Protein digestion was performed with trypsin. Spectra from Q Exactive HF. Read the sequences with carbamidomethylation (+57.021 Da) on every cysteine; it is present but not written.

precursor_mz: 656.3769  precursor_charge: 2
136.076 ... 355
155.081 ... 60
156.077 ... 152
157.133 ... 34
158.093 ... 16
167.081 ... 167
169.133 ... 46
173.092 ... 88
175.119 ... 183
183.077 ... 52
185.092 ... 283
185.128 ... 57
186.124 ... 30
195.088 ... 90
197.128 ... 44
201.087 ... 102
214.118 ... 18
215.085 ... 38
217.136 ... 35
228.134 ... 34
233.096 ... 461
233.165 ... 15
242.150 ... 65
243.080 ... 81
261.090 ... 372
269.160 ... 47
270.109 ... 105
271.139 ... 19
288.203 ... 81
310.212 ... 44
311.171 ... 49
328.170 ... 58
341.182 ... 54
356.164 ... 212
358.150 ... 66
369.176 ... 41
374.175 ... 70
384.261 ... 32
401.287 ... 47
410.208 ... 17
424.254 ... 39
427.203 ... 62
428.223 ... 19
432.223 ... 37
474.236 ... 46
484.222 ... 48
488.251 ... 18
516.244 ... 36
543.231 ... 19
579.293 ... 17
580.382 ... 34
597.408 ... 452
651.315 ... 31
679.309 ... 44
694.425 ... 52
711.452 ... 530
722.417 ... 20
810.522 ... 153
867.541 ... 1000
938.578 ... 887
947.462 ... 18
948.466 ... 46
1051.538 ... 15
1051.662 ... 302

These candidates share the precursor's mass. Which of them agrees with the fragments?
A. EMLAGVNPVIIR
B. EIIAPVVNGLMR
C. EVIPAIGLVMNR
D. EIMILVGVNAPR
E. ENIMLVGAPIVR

Option A: EMLAGVNPVIIR. Ion matches (b and y): 11 for A, 1 for B, 1 for C, 3 for D and 2 for E.

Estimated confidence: very high, 99%
Assignments:
157.133  int. LA-28
158.093  y1-17
169.133  int. PV-28
175.119  y1
185.128  int. LA
186.124  int. VN-28
197.128  int. PV
214.118  int. VN
228.134  int. AGV
233.096  a2
242.150  int. LAG
243.080  b2-18
261.090  b2
271.139  int. GVN
288.203  y2
310.212  int. PVI
311.171  int. VNP
356.164  b3-18
374.175  b3
384.261  y3-17
401.287  y3
424.254  int. NPVI
427.203  b4-18
484.222  b5-18
580.382  y5-17
597.408  y5
694.425  y6-17
711.452  y6
810.522  y7
867.541  y8
938.578  y9
1051.662  y10